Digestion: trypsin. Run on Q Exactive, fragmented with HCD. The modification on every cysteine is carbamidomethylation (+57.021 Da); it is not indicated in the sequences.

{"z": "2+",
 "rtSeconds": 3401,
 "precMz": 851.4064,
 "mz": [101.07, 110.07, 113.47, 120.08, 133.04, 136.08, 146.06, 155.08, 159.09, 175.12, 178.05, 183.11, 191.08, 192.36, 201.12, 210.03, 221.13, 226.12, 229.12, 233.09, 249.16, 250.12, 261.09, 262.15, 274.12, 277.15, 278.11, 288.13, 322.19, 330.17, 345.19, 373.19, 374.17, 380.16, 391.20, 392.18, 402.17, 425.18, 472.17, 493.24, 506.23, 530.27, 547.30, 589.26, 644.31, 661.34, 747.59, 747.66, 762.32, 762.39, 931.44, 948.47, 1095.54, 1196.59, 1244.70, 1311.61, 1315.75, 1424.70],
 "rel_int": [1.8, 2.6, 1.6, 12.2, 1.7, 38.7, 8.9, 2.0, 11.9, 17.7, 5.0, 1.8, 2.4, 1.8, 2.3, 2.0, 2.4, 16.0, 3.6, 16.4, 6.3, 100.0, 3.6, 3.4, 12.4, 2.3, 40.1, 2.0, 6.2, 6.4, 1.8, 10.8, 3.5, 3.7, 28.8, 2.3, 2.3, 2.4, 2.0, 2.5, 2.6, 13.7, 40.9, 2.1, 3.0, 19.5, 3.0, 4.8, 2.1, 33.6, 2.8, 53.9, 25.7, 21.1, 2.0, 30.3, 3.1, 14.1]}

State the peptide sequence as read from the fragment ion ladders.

Given a precursor m/z of 851.4064 and a charge of 2+, the neutral mass equals 1700.798 Da.

y ions, from the C-terminus, starting at water plus a proton (19.018):
y1 175.12: +156.10 = R
y2 322.19: +147.07 = F
y4 547.30: +225.11 = possibly P + Q (order not shown)
y5 661.34: +114.04 = N
y6 762.39: +101.05 = T
y7 948.47: +186.08 = W
y8 1095.54: +147.07 = F
y9 1196.59: +101.05 = T
y10 1311.61: +115.02 = D
y11 1424.70: +113.09 = L/I
Subtracting the last y ion from MH+: 277.11 = possibly N + Y (order not shown)

b ladder, read from the N-terminal end, beginning with a proton (1.007):
b2 278.11: +277.10 = possibly N + Y (order not shown)
b3 391.20: +113.09 = L/I
b4 506.23: +115.03 = D

Reading, N- to C-terminus: [gap 277.10]LDTFWTN[gap 225.11]FR (unresolved stretches are given as masses). Leu and Ile weigh the same, so both are written L.

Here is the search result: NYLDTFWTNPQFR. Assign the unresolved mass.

The gap of 277.10 is NY, calculated 277.106.
The gap of 225.11 is PQ, calculated 225.111.
Peptide mass: 1700.795 Da (calculated).

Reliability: very high, 99%
Peak annotations: 250.12 a2; 948.47 y7; 547.30 y4; 278.11 b2; 136.08 imm Y; 762.39 y6; 1311.61 y10; 391.20 b3; 1095.54 y8; 1196.59 y9; 661.34 y5; 175.12 y1; 226.12 internal PQ; 1424.70 y11; 530.27 y4-NH3; 120.08 imm F; 159.09 imm W; 373.19 b3-H2O; 330.17 internal LDT; 249.16 internal YL-CO; 322.19 y2; 229.12 internal LD; 261.09 b2-NH3; 374.17 b3-NH3; 644.31 y5-NH3; 931.44 y7-NH3; 506.23 b4; 277.15 internal YL; 392.18 internal YLD; 201.12 internal LD-CO; 589.26 b5-H2O; 288.13 internal WT; 101.07 imm Q